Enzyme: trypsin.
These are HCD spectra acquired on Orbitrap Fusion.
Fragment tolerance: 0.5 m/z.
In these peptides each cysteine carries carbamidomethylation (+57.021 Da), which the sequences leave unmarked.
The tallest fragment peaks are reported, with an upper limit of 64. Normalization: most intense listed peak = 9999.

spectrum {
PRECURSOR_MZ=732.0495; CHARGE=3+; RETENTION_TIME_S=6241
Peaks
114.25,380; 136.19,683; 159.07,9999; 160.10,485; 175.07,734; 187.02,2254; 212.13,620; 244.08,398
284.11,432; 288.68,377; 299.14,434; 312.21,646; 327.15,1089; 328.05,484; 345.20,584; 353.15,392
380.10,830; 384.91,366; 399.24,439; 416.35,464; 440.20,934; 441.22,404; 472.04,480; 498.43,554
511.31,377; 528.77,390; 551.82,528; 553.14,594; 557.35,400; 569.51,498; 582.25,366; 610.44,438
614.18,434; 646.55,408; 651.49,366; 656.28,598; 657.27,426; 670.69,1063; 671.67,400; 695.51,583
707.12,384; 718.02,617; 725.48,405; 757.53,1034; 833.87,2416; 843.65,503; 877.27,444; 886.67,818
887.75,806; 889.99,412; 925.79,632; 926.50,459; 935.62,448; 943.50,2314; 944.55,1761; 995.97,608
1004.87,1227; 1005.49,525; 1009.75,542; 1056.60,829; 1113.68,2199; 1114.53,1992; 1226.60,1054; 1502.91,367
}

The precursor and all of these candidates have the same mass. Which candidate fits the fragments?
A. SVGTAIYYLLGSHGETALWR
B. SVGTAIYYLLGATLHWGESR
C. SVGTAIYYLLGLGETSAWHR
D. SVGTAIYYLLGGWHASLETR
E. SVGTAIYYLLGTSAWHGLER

(C)
Matched b and y ions per candidate: 18 for A, 17 for B, 25 for C, 17 for D and 18 for E.

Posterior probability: 0.99
Explained peaks: 159.07 Imm-W; 833.87 y14++; 943.50 y8; 187.02 b2; 1113.68 y10; 944.55 y8 isotope; 1004.87 y18++; 327.15 b4-H2O; 670.69 y12++; 1226.60 y11; 757.53 y6; 1056.60 y9; 886.67 y7; 175.07 y1; 136.19 Imm-Y; 312.21 y2; 925.79 y16++; 656.28 y5; 345.20 b4; 498.43 y3; 569.51 y4; 416.35 b5; 926.50 y8-NH3; 614.18 y11++; 889.99 y15++; 557.35 y10++; 244.08 b3; 528.77 y9++; 511.31 b6-H2O; 1502.91 y13